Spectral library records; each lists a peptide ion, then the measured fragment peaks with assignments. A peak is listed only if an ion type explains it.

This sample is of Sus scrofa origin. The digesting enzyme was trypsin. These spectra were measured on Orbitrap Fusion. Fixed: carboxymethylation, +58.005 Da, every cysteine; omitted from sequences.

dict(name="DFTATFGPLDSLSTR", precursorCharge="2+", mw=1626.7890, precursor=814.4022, Mz=[145.097,173.092,175.118,221.128,231.113,235.107,249.123,256.129,263.103,274.140,276.168,302.150,346.140,363.197,364.152,403.197,417.177,435.187,444.741,518.226,536.236,563.317,665.295,674.351,678.344,722.314,888.480,945.502,1092.569,1175.599,1193.617,1246.634,1264.656,1365.705], ab=[0.014,0.022,0.031,0.024,0.021,0.125,0.031,0.060,0.090,0.017,0.016,0.018,0.192,0.049,0.124,0.022,0.124,0.045,0.030,0.112,0.060,0.167,0.058,0.069,0.065,0.033,0.509,1.000,0.535,0.023,0.383,0.022,0.156,0.031], ion=["int. TA-CO","int. TA","y1","int. FT-CO","int. FT-H2O","a2","int. FT","int. TAT-H2O","b2","int. TAT","y2","int. FGP","b3-H2O","y3","b3","int. TFGP","b4-H2O","b4","y8²⁺","b5-H2O","b5","y5","b6-H2O","y13-H2O²⁺","y6","b7-H2O","y8","y9","y10","y11-H2O","y11","y12-H2O","y12","y13"])
Confidence: almost certain